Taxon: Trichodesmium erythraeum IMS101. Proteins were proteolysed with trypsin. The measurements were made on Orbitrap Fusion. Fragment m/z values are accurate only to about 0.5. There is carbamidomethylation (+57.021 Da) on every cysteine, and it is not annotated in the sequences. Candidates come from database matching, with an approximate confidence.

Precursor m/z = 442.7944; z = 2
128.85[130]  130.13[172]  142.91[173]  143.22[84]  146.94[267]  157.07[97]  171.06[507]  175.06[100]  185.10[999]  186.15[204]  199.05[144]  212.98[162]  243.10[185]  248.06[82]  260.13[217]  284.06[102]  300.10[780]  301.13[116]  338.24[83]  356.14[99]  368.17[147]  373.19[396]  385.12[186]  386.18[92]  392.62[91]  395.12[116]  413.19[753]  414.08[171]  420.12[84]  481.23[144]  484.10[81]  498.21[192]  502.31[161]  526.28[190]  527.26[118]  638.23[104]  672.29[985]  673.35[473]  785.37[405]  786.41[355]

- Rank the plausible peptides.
  VLGLELLK, probability 99%

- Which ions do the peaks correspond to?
  146.94 (y1), 185.10 (a2), 212.98 (b2), 260.13 (y2), 356.14 (y3-NH3), 373.19 (y3), 484.10 (y4-H2O or a5), 502.31 (y4), 672.29 (y6), 673.35 (y6 M+1), 785.37 (y7)

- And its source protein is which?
  Beta-lactamase-like (Tery_4637, Q10VW5), residues 74 to 81.

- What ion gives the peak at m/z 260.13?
  That peak, m/z 260.13, is y2: the last 2 residues (LK), charge 1+.